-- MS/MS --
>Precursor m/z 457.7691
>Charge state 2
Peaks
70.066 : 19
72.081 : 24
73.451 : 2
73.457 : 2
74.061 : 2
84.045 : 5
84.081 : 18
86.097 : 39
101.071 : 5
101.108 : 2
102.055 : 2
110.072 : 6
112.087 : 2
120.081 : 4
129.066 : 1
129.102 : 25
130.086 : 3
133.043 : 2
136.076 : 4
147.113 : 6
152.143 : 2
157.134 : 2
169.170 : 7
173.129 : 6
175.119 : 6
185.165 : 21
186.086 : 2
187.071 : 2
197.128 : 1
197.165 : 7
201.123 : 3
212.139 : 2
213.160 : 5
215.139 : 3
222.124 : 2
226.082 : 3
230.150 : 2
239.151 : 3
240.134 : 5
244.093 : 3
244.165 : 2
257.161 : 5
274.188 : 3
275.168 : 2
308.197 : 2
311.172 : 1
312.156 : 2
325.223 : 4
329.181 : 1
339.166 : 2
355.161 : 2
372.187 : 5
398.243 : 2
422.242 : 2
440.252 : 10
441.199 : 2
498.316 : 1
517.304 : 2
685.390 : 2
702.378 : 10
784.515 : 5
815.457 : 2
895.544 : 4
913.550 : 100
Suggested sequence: VLGQIEQK
Confidence: good, 90%
Modifications: none
Error: +0.4 ppm
Share of listed intensity explained: 41%
Protein match: Uncharacterized protein (NEMVEDRAFT_v1g233881, A7RFJ9)
Position in protein: 717-724
Precursor neutral mass: 913.524 Da
Stretches of unproven order: G3-Q4, I5-E6
Peak identities: imm V at 72.08, imm E-H2O at 84.05, imm K-NH3 at 84.08, imm L/I at 86.10, imm Q at 101.07, imm K at 101.11, imm E at 102.06, y1-H2O at 129.10, y1-NH3 at 130.09, y1 at 147.11, a2 at 185.17, b2 at 213.16, y2-H2O at 257.16, y2 at 275.17, b4 at 398.24, y4 at 517.30, y6 at 702.38, y7 at 815.46

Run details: organism=Nematostella vectensis. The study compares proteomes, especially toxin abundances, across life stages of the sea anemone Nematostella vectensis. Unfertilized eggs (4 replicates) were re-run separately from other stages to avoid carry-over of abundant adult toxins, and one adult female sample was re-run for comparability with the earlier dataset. Protease for the digest: trypsin. MS used: Q Exactive. The peak lists were processed by MaxQuant, which moves fragments of known charge to their 1+ m/z.